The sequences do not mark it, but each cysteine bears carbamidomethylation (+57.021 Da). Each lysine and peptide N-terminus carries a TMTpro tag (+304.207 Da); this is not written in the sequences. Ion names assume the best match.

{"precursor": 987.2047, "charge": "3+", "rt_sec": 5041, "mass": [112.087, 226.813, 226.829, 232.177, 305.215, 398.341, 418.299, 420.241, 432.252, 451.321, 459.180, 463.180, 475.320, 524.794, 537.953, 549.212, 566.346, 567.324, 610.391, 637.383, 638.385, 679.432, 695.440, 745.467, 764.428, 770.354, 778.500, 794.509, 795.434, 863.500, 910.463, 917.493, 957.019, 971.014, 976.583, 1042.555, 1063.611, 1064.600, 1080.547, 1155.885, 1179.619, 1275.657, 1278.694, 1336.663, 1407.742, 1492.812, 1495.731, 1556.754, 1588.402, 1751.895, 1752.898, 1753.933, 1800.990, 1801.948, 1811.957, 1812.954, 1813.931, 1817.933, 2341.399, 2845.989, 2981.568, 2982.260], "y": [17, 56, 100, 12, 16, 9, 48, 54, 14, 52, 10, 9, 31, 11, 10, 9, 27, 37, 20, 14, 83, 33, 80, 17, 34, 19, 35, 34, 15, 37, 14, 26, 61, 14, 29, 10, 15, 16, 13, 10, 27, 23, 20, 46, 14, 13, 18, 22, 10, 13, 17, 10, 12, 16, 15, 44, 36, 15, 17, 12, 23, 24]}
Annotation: 451.321: y1, 566.346: y2, 679.432: y3, 778.500: y4, 764.428: b4, 863.500: b5, 976.583: b6, 1063.611: b7, 1492.812: b11, 1752.898: b13, 305.215: intact tag
Matches:
* MVTQVISTVNDPYSDQVVIDK (0.99)
Modified residues: only the fixed ones
Backbone bonds with an ion: 10 of 20
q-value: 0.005
Measured neutral mass: 2958.592 Da
Stretches of unproven order: M1-Q4, T8-D11, P12-Y13, S14-V17
Another precursor seems to contribute: DPATLDYVVPFK (2+), giving 695.440: y3, 794.509: y4, 917.493: b6, 1080.547: b7, 1179.619: b8, 1278.694: b9

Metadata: Enzymatic digestion was performed using trypsin. Run on Orbitrap Fusion Lumos.